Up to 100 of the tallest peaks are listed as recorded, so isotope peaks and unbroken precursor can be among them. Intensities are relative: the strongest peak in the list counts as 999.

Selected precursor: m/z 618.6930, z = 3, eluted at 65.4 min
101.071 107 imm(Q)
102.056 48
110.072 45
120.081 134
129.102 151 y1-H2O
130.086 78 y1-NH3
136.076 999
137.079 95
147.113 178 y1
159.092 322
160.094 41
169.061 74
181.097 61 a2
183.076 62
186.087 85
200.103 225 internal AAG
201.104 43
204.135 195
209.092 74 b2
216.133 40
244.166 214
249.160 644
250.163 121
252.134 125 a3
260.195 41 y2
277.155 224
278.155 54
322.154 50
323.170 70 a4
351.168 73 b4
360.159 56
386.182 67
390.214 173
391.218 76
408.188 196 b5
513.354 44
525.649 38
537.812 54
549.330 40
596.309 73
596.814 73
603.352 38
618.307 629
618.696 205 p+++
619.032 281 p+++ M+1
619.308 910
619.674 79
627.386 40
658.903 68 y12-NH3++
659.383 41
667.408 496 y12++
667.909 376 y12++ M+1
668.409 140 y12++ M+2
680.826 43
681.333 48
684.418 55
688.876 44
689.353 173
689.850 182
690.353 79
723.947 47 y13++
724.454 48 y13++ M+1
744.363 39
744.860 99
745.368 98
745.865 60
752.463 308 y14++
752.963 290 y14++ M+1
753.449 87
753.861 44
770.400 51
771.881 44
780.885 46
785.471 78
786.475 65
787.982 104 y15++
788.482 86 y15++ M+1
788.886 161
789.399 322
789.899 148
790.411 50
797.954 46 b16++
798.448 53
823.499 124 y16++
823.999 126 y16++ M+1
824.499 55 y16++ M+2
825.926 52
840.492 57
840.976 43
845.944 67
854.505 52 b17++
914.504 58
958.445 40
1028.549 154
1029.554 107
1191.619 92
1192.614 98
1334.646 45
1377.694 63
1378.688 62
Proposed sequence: [Gln->pyro-Glu]-QPAAGLPGRPVSRVPQLK, strong, 90%
PTMs: cyclisation to pyroglutamate on the N-terminus
Chemical formula: C83H140N26O22
Calculated monoisotopic mass: 1853.0636 Da
Error: -3.4 ppm
Matched intensity: 32%
Backbone bonds with an ion: 7 of 17
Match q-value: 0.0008
Measured neutral mass: 1853.057 Da
Order not fixed by the main ion series: Q1-P2, P7-Q16

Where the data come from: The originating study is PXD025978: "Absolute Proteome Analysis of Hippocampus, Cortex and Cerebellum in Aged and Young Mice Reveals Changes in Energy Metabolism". Biological source: Mus musculus. Experimental condition: strain: C57BL/10J; extract: SDS lysate, MED FASP LysC and trypsin digest. Digestion protease: trypsin. Acquisition details: instrument Q Exactive HF, fragmentation HCD.